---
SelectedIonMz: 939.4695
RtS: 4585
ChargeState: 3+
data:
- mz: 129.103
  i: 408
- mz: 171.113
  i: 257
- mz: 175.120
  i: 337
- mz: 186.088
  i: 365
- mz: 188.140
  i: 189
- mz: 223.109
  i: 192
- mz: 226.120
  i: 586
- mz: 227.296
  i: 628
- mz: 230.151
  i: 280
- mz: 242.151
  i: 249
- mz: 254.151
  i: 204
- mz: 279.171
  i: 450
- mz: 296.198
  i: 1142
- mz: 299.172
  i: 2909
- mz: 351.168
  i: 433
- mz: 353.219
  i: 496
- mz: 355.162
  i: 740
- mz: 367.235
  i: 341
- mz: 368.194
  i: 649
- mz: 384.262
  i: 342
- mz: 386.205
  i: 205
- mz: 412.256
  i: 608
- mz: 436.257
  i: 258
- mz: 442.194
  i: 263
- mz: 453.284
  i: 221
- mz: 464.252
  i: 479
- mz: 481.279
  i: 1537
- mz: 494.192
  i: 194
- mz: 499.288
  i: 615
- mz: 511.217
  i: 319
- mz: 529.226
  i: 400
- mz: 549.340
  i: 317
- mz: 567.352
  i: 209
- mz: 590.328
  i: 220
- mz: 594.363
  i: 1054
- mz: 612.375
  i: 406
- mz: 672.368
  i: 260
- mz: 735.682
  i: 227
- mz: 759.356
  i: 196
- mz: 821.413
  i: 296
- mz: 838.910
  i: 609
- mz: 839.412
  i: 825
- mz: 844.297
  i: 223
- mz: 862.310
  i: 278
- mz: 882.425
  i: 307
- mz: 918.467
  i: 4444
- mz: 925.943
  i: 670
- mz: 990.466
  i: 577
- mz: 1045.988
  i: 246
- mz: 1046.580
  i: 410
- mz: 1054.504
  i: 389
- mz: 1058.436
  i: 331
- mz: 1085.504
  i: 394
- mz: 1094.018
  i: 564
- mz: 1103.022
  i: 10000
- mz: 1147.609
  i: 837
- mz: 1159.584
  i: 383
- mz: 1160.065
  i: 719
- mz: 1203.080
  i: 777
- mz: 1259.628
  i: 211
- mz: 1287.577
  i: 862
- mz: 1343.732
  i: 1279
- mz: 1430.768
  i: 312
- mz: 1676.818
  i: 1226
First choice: LGQLSIPQESSPC[+45.9877]SPVTKPGSSGASLSR
Est. probability: 99%
Molecular formula: C117H198N34O42S2
Calculated mass: 2815.3844 Da
Precursor error: +0.8 ppm
Matched intensity: 76%
Backbone bonds with an ion: 17 of 27
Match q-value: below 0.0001
Order taken from the database: L1-G2, P12-C13, P15-V16, T17-K18, G20-S22, G23-S27
Annotation:
175.120 y1
590.328 y6
821.413 y9
918.467 y10
1147.609 y12
1343.732 y14
672.368 y14++
1430.768 y15
1676.818 y17
838.910 y17++
882.425 y18++
925.943 y19++
990.466 y20++
1054.504 y21++
1103.022 y22++
1203.080 y24++
1259.628 y25++
171.113 b2
299.172 b3
412.256 b4
499.288 b5
612.375 b6
1045.988 y21-NH3++
1094.018 y22-H2O++
481.279 b5-H2O
594.363 b6-H2O
384.262 a4
186.088 int(GQ)
226.120 int(PQ)
230.151 int(TK)
242.151 int(QL)
355.162 int(PQE)
386.205 int(GQLS)
442.194 int(PQES)
529.226 int(PQESS)
839.412 y17++ isotope

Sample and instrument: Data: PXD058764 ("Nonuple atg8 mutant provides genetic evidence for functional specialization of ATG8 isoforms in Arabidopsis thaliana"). organism=Arabidopsis thaliana. Sample conditions: strain: Col-0; material: seedlings, 7-day-old; extract: streptavidin pull-down of biotinylated proteins, on-bead trypsin digest. Digested with trypsin. The mass spectrometer used was Orbitrap Exploris 480, with HCD as the fragmentation method.